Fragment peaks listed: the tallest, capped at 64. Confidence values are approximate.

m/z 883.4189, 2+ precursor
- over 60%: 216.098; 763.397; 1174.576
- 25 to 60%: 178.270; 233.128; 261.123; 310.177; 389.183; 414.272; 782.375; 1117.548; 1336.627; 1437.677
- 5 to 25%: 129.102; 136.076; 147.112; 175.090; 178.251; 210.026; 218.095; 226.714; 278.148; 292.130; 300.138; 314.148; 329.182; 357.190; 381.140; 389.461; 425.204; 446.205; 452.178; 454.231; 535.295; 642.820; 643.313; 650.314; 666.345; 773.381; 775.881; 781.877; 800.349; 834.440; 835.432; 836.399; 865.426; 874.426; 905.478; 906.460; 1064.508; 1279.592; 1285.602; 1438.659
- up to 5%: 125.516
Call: TNITGSQDIWDKMEK - 0.90
Chemical formula: C75H120N20O27S; Precursor error: -6.8 ppm; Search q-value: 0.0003; Source protein: Estradiol 17-beta-dehydrogenase 2 (Hsd17b2, P51658)
Interpreted peaks: y9-H2O (1174.58), b2 (216.10), y3-H2O (389.18), y12 (1437.68), y11 (1336.63), y4 (535.30), y6 (836.40), b8-NH3 (800.35), y1-H2O (129.10), y1 (147.11), b3 (329.18), y10 (1279.59), precursor-H2O(2+) (874.43), y8 (1064.51), y5 (650.31), y13(2+) (775.88)
Likely interfering peptide: MAPYQGPDAAPGALDYK, 2+, precursor 882.92. Ions: b3 (300.14), y2 (310.18), y3 (425.20), y6 (666.35), y7 (763.40), y8 (834.44), y9 (905.48), y11 (1117.55)

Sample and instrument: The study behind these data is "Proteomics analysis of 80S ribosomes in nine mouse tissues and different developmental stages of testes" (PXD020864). Sample source (organism): Mus musculus. The sample: material: liver; time: adult; extract: 80S ribosome (monosome) proteins. For digestion, trypsin was used. Run on Orbitrap Fusion Lumos, fragmented with HCD.